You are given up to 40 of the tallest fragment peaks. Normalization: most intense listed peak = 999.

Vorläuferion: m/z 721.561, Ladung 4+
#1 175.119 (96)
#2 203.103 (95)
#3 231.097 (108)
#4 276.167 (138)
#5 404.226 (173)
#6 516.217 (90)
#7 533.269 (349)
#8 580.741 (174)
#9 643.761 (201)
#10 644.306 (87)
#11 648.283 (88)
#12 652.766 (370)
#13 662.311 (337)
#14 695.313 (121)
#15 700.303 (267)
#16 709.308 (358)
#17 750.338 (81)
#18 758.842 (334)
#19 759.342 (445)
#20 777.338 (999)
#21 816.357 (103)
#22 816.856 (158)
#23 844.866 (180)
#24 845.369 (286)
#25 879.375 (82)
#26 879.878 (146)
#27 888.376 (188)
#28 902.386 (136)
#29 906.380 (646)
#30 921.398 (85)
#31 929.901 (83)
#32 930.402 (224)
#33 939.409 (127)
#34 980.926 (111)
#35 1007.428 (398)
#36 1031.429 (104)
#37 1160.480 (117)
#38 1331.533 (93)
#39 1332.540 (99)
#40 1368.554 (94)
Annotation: y1 +R 175.119, y2 +T 276.167, y3 +Q 404.226, y4 +E 533.269, y5 +E 662.311, y6 +D 777.338, y7 +E 906.380, y8 +T 1007.428, b5 644.306, b7 +EE 902.386, b8 +E 1031.429, b8^2 516.217, b9 +E 1160.480, b9^2 580.741, b11^2 +GS 652.766, b12^2 +I 709.308, b13^2 +V 758.842, b14^2 +N(deam) 816.357, b15^2 +G 844.866, b16^2 +S 888.376, b11-H2O^2 643.761, b12-H2O^2 700.303, b16-H2O^2 879.375, b17-H2O^2 929.901, b17-NH3^2 930.402, b18-NH3^2 980.926, internal-TT 203.103, internal-TE 231.097, b13^2 isotope 759.342, b14^2 isotope 816.856, b15^2 isotope 845.369, b16-H2O^2 isotope 879.878
Best hit: KREDDEEEEGSIVN(deam)GSTTEDEEQTR
Conf.: very high
Mods: deamidation on N14; Calculated monoisotopic mass: 2882.2173 Da; Precursor neutral mass: 2882.215 Da; Order taken from the database: K1-D5, G10-S11

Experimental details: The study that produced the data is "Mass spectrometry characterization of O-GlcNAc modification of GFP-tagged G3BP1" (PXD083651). The study's record names Homo sapiens and Rattus norvegicus. Adenoviral EGFP-G3BP1 in H9c2 cells, GFP-Trap immunoprecipitation, SDS-PAGE, excised ~79 kDa doublet (bands a-b), in-gel trypsin digestion, C18 desalting; nanoLC on Orbitrap Fusion Lumos, data-dependent HCD-triggered EThcD (HexNAc oxonium ion triggered). Conditions of this sample: strain: H9c2; material: cardiomyoblast cells, GFP-Trap eluate gel band; genotype: overexpression of human EGFP-G3BP1 (adenovirus); dose: MOI 50; time: 24 h after transduction; medium: DMEM with 10% fetal bovine serum; extract: GFP-Trap pull-down, in-gel trypsin digest; fraction: gel bands a-b (~79 kDa doublet). The digesting enzyme was trypsin. Acquisition details: instrument Orbitrap Fusion Lumos, fragmentation HCD.